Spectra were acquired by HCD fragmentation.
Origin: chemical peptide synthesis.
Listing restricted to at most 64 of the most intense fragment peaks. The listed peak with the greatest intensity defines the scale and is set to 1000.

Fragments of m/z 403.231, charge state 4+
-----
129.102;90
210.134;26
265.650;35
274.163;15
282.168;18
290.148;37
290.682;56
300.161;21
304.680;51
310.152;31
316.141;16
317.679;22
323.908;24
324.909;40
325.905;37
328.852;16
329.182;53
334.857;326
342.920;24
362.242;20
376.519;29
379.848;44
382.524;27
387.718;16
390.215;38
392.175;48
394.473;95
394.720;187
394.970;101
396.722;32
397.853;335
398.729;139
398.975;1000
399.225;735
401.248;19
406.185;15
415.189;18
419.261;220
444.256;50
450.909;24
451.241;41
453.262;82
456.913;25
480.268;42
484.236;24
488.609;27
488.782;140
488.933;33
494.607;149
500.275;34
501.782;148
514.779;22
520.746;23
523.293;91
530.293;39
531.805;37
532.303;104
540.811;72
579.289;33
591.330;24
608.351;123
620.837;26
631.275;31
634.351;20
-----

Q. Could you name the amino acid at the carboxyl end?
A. Lysine [K].

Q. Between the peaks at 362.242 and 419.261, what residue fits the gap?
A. They sit 57.019 apart, and that matches glycine (G) (residue mass 57.021).

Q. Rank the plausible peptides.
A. KLQTHPSLASQGSKK, 99%

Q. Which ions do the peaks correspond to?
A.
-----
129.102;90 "y1-H2O"
210.134;26 "y4++"
265.650;35 "y5-NH3++"
274.163;15 "y5++"
282.168;18 "?"
290.148;37 "?"
290.682;56 "?"
300.161;21 "?"
304.680;51 "b5++"
310.152;31 "?"
316.141;16 "?"
317.679;22 "y6++"
323.908;24 "?"
324.909;40 "?"
325.905;37 "?"
328.852;16 "?"
329.182;53 "?"
334.857;326 "y10+++"
342.920;24 "?"
362.242;20 "y3"
376.519;29 "?"
379.848;44 "?"
382.524;27 "?"
387.718;16 "b7-H2O++"
390.215;38 "?"
392.175;48 "?"
394.473;95 "?"
394.720;187 "?"
394.970;101 "?"
396.722;32 "b7++"
397.853;335 "?"
398.729;139 "prec-H2O++++"
398.975;1000 "prec-NH3++++"
399.225;735 "prec-NH3++++ isotope"
401.248;19 "y4-H2O"
406.185;15 "?"
415.189;18 "?"
419.261;220 "y4"
444.256;50 "b8-H2O++"
450.909;24 "?"
451.241;41 "?"
453.262;82 "b8++"
456.913;25 "y13+++"
480.268;42 "b9-NH3++"
484.236;24 "?"
488.609;27 "b14+++"
488.782;140 "b9++"
488.933;33 "?"
494.607;149 "y14+++"
500.275;34 "?"
501.782;148 "y10++"
514.779;22 "?"
520.746;23 "?"
523.293;91 "b10-H2O++"
530.293;39 "y5-NH3"
531.805;37 "?"
532.303;104 "b10++"
540.811;72 "?"
579.289;33 "?"
591.330;24 "b5-NH3"
608.351;123 "b5"
620.837;26 "y12++"
631.275;31 "?"
634.351;20 "y6"
-----

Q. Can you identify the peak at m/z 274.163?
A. The ion y5++ accounts for m/z 274.163: the last 5 residues (QGSKK), charge 2+.

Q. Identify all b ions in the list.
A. b5, b7, b8, b9, b10 and b14.

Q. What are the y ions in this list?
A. y3, y4, y5, y6, y10, y12, y13 and y14.